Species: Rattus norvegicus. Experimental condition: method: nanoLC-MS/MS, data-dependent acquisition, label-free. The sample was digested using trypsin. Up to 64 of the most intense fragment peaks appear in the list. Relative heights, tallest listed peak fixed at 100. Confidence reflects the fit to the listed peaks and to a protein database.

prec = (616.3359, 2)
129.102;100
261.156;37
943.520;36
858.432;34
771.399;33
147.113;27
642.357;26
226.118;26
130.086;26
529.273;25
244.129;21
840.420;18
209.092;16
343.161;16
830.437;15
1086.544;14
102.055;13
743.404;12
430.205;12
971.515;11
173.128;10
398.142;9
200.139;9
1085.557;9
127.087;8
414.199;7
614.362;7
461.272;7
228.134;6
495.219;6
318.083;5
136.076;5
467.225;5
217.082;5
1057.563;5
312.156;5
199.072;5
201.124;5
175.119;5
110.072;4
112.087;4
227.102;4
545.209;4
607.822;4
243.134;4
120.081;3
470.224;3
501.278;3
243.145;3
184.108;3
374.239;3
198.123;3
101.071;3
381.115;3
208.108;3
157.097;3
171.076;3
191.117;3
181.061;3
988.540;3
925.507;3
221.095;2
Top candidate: RSE[Carbamidomethyl]VLESLNK - 0.65; or [Carbamidomethyl]-RSEVLESLNK - 0.25
Observed mass: 1230.657 Da
Interpreted peaks under the best match:
102.055: imm E
112.087: imm R-NH3
129.102: y1-H2O
130.086: y1-NH3
147.113: y1
173.128: SL-CO internal
199.072: ES-H2O internal
200.139: LN-CO internal
201.124: SL internal
217.082: ES internal
228.134: LN internal
243.134: LE internal
243.145: y2-H2O
244.129: y2-NH3
261.156: y2
374.239: y3
430.205: b3
461.272: y4
501.278: a4
529.273: b4
607.822: precursor-NH3++
614.362: a5
642.357: b5
743.404: a6
771.399: b6
830.437: a7
840.420: b7-H2O
858.432: b7
943.520: a8
971.515: b8
988.540: y8
1057.563: a9
1085.557: b9